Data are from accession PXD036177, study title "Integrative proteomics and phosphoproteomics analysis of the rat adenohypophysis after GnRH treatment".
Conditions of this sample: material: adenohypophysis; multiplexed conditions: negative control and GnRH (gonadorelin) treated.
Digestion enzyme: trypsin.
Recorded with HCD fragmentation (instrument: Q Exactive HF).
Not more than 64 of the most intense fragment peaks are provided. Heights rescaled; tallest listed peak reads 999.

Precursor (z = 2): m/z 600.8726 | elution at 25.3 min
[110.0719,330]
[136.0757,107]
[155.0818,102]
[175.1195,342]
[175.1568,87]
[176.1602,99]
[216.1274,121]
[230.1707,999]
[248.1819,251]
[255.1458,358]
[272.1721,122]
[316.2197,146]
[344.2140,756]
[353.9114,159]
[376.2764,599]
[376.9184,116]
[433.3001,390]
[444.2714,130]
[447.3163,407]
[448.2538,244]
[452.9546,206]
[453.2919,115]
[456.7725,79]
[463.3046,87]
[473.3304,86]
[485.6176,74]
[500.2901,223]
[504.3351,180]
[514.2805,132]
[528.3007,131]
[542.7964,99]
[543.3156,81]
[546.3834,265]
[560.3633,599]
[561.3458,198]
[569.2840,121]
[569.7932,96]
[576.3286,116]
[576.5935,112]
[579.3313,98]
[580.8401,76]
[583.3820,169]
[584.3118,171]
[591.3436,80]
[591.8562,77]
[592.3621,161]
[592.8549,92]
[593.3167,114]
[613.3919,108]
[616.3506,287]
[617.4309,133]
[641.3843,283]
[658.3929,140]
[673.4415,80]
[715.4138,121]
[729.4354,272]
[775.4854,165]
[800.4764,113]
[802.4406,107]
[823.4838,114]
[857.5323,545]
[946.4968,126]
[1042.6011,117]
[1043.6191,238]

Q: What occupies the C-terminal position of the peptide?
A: K, lysine.

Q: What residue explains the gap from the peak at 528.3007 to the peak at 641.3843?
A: It works out to 113.0836, which fits leucine or isoleucine (L/I) (residue mass 113.0841).

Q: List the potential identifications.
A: [+229.1629]-NPSLPSK[+229.1629] (probable)

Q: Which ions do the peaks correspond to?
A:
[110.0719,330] none
[136.0757,107] none
[155.0818,102] none
[175.1195,342] none
[175.1568,87] none
[176.1602,99] none
[216.1274,121] none
[230.1707,999] whole tag
[248.1819,251] none
[255.1458,358] none
[272.1721,122] none
[316.2197,146] a1
[344.2140,756] b1
[353.9114,159] none
[376.2764,599] y1
[376.9184,116] none
[433.3001,390] none
[444.2714,130] none
[447.3163,407] none
[448.2538,244] none
[452.9546,206] none
[453.2919,115] none
[456.7725,79] none
[463.3046,87] y2
[473.3304,86] none
[485.6176,74] none
[500.2901,223] none
[504.3351,180] none
[514.2805,132] none
[528.3007,131] b3
[542.7964,99] none
[543.3156,81] none
[546.3834,265] none
[560.3633,599] y3
[561.3458,198] none
[569.2840,121] none
[569.7932,96] none
[576.3286,116] none
[576.5935,112] none
[579.3313,98] none
[580.8401,76] none
[583.3820,169] none
[584.3118,171] none
[591.3436,80] none
[591.8562,77] none
[592.3621,161] prec-NH3^2
[592.8549,92] none
[593.3167,114] none
[613.3919,108] a4
[616.3506,287] none
[617.4309,133] none
[641.3843,283] b4
[658.3929,140] none
[673.4415,80] y4
[715.4138,121] none
[729.4354,272] none
[775.4854,165] none
[800.4764,113] none
[802.4406,107] none
[823.4838,114] none
[857.5323,545] y6
[946.4968,126] none
[1042.6011,117] none
[1043.6191,238] none